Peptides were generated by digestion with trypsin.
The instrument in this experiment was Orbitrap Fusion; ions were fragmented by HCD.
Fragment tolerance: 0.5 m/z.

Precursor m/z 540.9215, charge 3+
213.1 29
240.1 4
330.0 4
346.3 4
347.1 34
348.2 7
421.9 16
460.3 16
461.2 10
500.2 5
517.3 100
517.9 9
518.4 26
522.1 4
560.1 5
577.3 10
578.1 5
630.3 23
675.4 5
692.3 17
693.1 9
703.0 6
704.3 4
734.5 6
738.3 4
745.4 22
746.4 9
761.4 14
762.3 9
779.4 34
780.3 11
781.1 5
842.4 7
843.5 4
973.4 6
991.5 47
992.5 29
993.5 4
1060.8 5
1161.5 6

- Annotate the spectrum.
  347.1,y3 +GDR
460.3,y4 +L
517.3,y5 +G
630.3,y6 +L
745.4,y7 +D
842.4,y8 +P
421.9,y8^2+
577.3,b5
692.3,b6 +D
779.4,b7 +S
991.5,b9 +PD
1161.5,b11 +LG
500.2,y5-17
240.1,b2-18
560.1,b5-17
761.4,b7-18
973.4,b9-18
693.1,b6 13C
746.4,y7 13C
780.3,b7 13C
843.5,y8 13C
992.5,b9 13C

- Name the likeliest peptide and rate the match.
  KEFGDDSPDLGLGDR - 99%

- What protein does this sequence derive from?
  Glycerol-3-phosphate 2-O-acyltransferase 4 (GPAT4, Q9LMM0), residues 184 to 198.